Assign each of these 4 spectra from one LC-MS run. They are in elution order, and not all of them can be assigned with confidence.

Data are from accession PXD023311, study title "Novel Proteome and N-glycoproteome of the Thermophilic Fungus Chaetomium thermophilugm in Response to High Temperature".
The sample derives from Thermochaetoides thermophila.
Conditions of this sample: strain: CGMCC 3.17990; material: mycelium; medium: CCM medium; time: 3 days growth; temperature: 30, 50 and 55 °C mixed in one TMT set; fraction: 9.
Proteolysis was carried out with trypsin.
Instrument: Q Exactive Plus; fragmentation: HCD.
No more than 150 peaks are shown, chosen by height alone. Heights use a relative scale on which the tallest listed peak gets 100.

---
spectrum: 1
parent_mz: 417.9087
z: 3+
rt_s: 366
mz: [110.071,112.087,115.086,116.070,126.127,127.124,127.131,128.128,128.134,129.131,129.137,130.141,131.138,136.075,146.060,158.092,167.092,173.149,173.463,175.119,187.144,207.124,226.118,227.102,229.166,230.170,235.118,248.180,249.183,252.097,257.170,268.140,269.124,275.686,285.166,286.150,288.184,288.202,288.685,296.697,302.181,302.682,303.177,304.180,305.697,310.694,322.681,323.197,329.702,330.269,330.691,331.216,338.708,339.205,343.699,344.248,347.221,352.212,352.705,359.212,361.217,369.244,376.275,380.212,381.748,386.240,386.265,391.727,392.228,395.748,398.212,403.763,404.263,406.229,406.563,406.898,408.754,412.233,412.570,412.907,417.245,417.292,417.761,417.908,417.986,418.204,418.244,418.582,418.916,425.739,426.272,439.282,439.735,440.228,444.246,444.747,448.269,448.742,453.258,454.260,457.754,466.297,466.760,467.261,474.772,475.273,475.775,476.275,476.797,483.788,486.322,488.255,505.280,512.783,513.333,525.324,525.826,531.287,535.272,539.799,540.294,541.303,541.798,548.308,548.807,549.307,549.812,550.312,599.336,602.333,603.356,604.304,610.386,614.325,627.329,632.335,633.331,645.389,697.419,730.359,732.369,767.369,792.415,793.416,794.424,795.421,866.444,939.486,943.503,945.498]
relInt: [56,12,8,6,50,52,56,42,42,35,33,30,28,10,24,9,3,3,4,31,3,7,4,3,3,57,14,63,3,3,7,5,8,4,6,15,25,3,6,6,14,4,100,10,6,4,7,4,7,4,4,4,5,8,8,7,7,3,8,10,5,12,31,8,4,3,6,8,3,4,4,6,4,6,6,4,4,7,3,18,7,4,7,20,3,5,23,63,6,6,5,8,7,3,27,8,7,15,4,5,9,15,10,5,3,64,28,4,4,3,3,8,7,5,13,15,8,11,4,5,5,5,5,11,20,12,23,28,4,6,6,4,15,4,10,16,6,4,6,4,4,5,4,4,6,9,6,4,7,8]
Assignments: {"175.119": "y1", "303.177": "y2", "531.287": "y4", "632.335": "y5", "866.444": "y7", "310.694": "b3^2+", "361.217": "b4^2+", "475.273": "b6^2+", "158.092": "y1-17", "285.166": "y2-18", "286.150": "y2-17", "614.325": "y5-18", "466.297": "b2-17", "603.356": "b3-17", "302.181": "b3-17^2+", "352.212": "b4-18^2+", "352.705": "b4-17^2+", "408.754": "b5-18^2+", "466.760": "b6-17^2+", "412.233": "precursor-17^3+", "417.908": "precursor^3+", "110.071": "H immonium", "112.087": "R-17 immonium", "230.170": "whole tag", "126.127": "reporter", "127.124": "reporter", "127.131": "reporter", "128.128": "reporter", "128.134": "reporter", "129.131": "reporter", "129.137": "reporter", "130.141": "reporter", "131.138": "reporter", "302.682": "b3-17^2+ 13C", "304.180": "y2 13C", "412.570": "precursor-17^3+ 13C", "418.244": "precursor^3+ 13C", "467.261": "b6-17^2+ 13C", "475.775": "b6^2+ 13C", "476.275": "b6^2+ 13C2"}
Proposed peptides: {"[+229.1629]-RPHTLDQR": "75%", "none of these": "25%"}

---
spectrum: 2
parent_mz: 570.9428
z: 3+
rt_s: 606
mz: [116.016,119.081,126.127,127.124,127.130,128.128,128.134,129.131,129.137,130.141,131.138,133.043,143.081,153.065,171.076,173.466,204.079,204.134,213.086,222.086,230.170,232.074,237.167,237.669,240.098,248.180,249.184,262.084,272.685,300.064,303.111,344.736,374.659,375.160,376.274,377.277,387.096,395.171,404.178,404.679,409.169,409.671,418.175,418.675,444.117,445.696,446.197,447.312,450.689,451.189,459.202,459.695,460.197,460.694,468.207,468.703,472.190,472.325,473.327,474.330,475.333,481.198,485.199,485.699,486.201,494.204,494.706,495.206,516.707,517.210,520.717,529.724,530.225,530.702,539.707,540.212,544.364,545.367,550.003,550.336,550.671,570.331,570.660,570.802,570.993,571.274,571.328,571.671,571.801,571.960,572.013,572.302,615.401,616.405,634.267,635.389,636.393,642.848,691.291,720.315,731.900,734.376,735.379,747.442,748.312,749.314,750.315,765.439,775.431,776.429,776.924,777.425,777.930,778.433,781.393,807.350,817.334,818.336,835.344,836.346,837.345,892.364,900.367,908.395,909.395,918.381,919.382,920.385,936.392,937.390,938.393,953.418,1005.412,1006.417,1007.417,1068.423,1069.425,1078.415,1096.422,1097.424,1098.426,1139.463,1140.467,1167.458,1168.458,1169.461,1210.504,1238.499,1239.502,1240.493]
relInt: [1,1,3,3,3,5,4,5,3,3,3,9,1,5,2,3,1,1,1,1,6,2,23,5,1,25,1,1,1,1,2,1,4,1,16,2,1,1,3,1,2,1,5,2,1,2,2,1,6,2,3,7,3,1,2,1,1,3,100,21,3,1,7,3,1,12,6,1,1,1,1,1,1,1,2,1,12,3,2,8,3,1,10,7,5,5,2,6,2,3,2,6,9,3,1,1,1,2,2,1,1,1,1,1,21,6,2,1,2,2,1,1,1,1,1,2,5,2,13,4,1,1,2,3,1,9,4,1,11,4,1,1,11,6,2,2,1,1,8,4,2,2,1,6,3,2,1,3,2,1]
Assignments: no assignments
Proposed peptides: unassigned

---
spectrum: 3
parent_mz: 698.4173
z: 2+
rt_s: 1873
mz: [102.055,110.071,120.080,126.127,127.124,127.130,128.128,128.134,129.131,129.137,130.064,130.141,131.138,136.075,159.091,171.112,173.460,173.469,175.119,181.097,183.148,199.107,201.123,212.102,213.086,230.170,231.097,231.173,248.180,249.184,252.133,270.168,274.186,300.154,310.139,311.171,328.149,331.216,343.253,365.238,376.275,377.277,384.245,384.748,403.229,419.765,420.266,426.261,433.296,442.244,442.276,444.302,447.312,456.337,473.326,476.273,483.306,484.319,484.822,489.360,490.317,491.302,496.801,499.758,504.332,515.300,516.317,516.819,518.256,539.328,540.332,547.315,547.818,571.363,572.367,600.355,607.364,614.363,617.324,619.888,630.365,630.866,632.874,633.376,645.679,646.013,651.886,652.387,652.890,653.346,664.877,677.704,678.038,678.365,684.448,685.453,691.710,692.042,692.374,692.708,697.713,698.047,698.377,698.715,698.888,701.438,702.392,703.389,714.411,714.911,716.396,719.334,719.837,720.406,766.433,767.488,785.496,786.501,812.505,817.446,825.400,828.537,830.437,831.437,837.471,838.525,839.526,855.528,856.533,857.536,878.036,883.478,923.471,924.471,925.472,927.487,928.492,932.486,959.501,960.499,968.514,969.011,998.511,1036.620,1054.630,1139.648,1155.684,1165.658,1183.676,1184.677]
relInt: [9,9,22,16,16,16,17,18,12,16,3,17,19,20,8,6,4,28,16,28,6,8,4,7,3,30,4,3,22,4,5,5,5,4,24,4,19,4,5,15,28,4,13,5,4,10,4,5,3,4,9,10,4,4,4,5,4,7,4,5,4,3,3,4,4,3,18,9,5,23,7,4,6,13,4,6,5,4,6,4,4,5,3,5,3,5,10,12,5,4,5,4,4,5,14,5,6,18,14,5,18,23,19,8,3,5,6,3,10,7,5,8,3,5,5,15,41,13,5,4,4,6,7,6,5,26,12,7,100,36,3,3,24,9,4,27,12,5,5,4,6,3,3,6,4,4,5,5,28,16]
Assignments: no assignments
Proposed peptides: unassigned

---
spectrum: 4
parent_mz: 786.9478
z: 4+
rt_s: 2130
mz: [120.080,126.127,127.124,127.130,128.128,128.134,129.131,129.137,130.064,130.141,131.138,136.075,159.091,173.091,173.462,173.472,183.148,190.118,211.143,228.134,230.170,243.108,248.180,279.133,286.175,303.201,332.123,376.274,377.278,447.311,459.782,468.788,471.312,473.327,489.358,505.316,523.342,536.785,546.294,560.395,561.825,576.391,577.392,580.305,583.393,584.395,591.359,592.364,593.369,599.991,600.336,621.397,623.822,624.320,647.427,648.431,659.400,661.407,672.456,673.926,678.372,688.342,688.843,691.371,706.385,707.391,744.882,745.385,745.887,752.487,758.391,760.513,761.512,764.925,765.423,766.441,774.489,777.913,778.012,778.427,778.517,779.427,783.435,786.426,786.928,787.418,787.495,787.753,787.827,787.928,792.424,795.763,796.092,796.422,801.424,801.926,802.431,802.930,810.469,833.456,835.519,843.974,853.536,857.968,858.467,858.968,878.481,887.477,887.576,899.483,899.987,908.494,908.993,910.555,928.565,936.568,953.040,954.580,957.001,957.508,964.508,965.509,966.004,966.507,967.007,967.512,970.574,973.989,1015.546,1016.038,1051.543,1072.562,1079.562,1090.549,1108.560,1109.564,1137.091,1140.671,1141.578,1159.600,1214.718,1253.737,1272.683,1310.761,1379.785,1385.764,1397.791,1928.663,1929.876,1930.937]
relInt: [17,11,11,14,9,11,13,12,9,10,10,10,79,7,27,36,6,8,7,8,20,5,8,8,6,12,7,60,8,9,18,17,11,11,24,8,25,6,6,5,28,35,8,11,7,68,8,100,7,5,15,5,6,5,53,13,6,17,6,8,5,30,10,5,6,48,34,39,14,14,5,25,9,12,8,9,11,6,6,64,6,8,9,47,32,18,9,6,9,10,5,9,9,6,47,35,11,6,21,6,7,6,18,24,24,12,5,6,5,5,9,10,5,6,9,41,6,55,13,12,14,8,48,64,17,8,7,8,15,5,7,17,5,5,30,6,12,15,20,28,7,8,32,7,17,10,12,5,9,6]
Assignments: {"376.274": "y1", "489.358": "y2", "576.391": "y3", "647.427": "y4", "760.513": "y5", "623.822": "b9^2+", "688.342": "b10^2+", "744.882": "b11^2+", "801.424": "b12^2+", "857.968": "b13^2+", "908.494": "b14^2+", "966.004": "b15^2+", "1015.546": "b16^2+", "1079.562": "b17^2+", "795.763": "b19^3+", "833.456": "b20^3+", "792.424": "b12-18^2+", "899.483": "b14-18^2+", "899.987": "b14-17^2+", "957.001": "b15-18^2+", "230.170": "whole tag", "126.127": "reporter", "127.124": "reporter", "127.130": "reporter", "128.128": "reporter", "128.134": "reporter", "129.131": "reporter", "129.137": "reporter", "130.141": "reporter", "131.138": "reporter", "377.278": "y1 13C", "577.392": "y3 13C", "624.320": "b9^2+ 13C", "648.431": "y4 13C", "688.843": "b10^2+ 13C", "745.385": "b11^2+ 13C", "745.887": "b11^2+ 13C2", "761.512": "y5 13C", "796.092": "b19^3+ 13C", "796.422": "b19^3+ 13C2", "801.926": "b12^2+ 13C", "802.431": "b12^2+ 13C2", "802.930": "b12^2+ 13C3", "858.467": "b13^2+ 13C", "858.968": "b13^2+ 13C2", "908.993": "b14^2+ 13C", "957.508": "b15-18^2+ 13C", "966.507": "b15^2+ 13C", "967.007": "b15^2+ 13C2", "967.512": "b15^2+ 13C3"}
Proposed peptides: {"[+229.1629]-HIVQEGSHEEILLTDVQNLLASLK[+229.1629]": "99%"}
Theoretical neutral mass: 3143.7596 Da
Error: +0.8 ppm
Intensity explained: 38%
Backbone bonds with an ion: 14 of 23
Taxon: Chaetomium thermophilum